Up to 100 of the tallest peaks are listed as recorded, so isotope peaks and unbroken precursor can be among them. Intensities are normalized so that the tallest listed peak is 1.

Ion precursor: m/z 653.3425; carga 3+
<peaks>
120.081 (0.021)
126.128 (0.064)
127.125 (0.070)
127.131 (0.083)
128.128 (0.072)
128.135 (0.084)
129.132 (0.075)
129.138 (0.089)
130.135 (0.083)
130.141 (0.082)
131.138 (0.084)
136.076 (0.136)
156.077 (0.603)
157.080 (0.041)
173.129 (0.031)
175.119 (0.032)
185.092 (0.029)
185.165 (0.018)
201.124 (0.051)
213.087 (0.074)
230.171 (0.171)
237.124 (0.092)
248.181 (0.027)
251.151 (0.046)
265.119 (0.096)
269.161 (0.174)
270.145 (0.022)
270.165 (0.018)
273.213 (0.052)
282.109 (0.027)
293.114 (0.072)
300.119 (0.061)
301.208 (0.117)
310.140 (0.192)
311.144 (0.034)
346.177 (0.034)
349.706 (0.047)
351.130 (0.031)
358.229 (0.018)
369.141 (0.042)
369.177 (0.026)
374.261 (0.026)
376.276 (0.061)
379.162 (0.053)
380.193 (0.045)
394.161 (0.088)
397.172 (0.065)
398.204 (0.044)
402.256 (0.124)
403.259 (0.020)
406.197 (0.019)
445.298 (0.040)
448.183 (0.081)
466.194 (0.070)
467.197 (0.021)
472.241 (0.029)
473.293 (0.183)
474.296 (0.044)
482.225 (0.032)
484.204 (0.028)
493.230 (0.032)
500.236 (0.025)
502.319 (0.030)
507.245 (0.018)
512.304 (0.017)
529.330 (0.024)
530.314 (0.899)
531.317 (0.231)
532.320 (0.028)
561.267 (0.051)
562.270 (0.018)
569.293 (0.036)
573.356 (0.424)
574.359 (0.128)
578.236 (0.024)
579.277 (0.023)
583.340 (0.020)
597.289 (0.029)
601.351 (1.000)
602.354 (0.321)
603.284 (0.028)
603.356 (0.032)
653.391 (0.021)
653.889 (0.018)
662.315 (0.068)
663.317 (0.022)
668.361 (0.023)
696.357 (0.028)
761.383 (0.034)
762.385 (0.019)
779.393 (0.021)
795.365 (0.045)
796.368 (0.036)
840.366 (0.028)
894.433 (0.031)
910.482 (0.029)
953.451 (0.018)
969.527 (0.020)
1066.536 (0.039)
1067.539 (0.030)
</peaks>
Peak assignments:
y1 +H: 156.077
y2 +L: 269.161
y3 +E: 398.204
y4 +Y: 561.267
y5 +T: 662.315
y6 +V: 761.383
b1 +[TMT6plex]-A: 301.208
b2 +T: 402.256
b3 +A: 473.293
b4 +G: 530.314
b5 +A: 601.351
b8 +PPD: 910.482
y2-H2O: 251.151
y3-H2O: 380.193
b4-H2O: 512.304
b5-H2O: 583.340
b10-H2O: 1066.536
a1: 273.213
a2: 374.261
a3: 445.298
a4: 502.319
a5: 573.356
internal SL-CO: 173.129
internal PD-CO: 185.092
internal SL: 201.124
internal PD: 213.087
internal TY-CO: 237.124
internal TY: 265.119
internal PDS-H2O: 282.109
internal YE: 293.114
internal PDS: 300.119
internal PPD: 310.140
internal TYE: 394.161
internal PPDS: 397.172
internal YEL: 406.197
internal PPDSS: 484.204
internal VTYE: 493.230
internal PDSSL: 500.236
internal TYEL: 507.245
internal PPDSSL: 597.289
imm. Y: 136.076
tag ion: 230.171
reporter: 126.128
reporter: 127.125
reporter: 127.131
reporter: 128.128
reporter: 128.135
reporter: 129.132
reporter: 129.138
reporter: 130.135
reporter: 130.141
reporter: 131.138
y1 13C: 157.080
y2 13C: 270.165
internal PPD 13C: 311.144
b2 13C: 403.259
b3 13C: 474.296
b4 13C: 531.317
b4 13C2: 532.320
y4 13C: 562.270
a5 13C: 574.359
b5 13C: 602.354
b5 13C2: 603.356
y5 13C: 663.317
y6 13C: 762.385
b10-H2O 13C: 1067.539
Best hit: [TMT6plex]-ATAGAPPDSSLVTYELH - 0.99
Mods: a TMT 6/10/11-plex tag on the N-terminus
Chemical formula: C84[13C]4H137N20[15N]O29
Monoisotopic mass: 1956.9996 Da
Explained intensity: 87%
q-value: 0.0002
Protein match: Dynactin subunit 2 (Dctn2, Q99KJ8)
Location: 195-211
Taxon: Mus musculus
Observed mass: 1957.006 Da

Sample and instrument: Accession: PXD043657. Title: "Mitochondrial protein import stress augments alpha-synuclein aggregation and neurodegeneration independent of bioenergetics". The biological material was derived from Mus musculus. Experimental condition: material: spinal cord, Triton X-100 insoluble fraction; extract: 0.5% Triton X-100 insoluble fraction. Protease: trypsin. Instrument | Orbitrap Fusion Lumos.